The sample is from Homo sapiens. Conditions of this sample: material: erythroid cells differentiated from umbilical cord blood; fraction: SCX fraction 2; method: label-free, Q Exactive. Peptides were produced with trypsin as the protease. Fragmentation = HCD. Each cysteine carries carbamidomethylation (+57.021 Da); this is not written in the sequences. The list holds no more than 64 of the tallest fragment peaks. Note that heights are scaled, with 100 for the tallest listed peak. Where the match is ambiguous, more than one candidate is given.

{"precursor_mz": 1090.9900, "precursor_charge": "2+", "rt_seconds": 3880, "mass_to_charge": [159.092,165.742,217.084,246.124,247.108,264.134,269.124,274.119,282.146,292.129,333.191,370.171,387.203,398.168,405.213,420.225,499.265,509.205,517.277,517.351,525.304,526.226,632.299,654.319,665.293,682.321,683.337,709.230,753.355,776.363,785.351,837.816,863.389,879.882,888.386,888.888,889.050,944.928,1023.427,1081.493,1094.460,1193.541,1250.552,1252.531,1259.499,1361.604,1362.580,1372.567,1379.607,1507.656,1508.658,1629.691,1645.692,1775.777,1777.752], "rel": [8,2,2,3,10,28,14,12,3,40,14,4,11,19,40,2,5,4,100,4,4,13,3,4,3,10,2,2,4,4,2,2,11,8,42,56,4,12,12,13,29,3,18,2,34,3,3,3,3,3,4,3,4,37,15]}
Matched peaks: 159.092 -> immonium W, 264.134 -> a2, 269.124 -> int(PGN), 274.119 -> b2-18, 292.129 -> b2, 333.191 -> y2, 387.203 -> b3-18, 398.168 -> int(PGNE), 405.213 -> b3, 420.225 -> y3, 499.265 -> y4-18, 517.277 -> y4, 526.226 -> int(PGNEQ), 632.299 -> y5, 776.363 -> y7, 785.351 -> b7-17, 863.389 -> y8, 879.882 -> y17-17(2+), 888.386 -> y17(2+), 888.888 -> y17(2+) M+1, 944.928 -> y18(2+), 1023.427 -> y9, 1081.493 -> precursor-18(2+), 1094.460 -> y10, 1193.541 -> y11, 1250.552 -> y12, 1507.656 -> y14, 1508.658 -> y14 M+1, 1645.692 -> b16-18, 1775.777 -> y17
Top hit: QYLPGNEQGVACSGSDPSWK selected as M+1
Probability correct: 90%
PTMs: only the fixed ones
Chemical formula: C93H138N26O33S
Theoretical neutral mass: 2178.9640 Da
Explained intensity: 81%
From protein: Probable cytosolic iron-sulfur protein assembly protein CIAO1 (CIAO1, O76071)
Residues: 223-242
Measured neutral mass: 2179.965 Da (M+1 peak)
Stretches of unproven order: Q1-Y2, P4-N6, E7-Q8, G14-S15, W19-K20